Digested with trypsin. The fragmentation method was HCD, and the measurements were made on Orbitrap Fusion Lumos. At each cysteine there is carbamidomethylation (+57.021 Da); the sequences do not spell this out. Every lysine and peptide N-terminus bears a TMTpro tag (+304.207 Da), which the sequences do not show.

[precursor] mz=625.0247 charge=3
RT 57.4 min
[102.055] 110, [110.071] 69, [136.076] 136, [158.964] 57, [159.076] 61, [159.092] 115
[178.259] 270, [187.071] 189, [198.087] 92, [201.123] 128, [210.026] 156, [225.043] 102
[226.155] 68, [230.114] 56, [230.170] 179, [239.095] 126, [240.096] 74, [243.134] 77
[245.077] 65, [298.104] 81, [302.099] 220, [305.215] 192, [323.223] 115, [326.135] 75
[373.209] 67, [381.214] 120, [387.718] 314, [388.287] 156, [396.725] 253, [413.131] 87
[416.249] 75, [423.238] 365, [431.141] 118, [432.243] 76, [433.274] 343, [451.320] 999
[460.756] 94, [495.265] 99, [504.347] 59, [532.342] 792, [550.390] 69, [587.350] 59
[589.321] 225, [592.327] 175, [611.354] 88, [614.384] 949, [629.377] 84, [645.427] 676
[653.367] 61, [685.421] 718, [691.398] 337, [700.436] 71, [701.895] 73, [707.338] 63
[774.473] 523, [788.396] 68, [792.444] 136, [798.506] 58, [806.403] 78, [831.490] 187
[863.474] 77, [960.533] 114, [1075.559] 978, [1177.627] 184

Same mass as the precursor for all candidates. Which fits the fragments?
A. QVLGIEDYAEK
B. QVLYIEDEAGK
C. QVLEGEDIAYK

C, i.e. QVLEGEDIAYK. Matches among the b and y ions: 4 for A, 4 for B and 11 for C.

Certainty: firm, 99%
Annotation: 451.320: y1; 614.384: y2; 685.421: y3; 798.506: y4; 433.274: b1; 532.342: b2; 645.427: b3; 774.473: b4; 831.490: b5; 960.533: b6; 1075.559: b7; 504.347: a2; 159.076: internal EG-28; 187.071: internal EG; 243.134: internal LE; 245.077: internal ED; 302.099: internal GED; 431.141: internal EGED; 102.055: E immonium; 136.076: Y immonium; 305.215: cleaved tag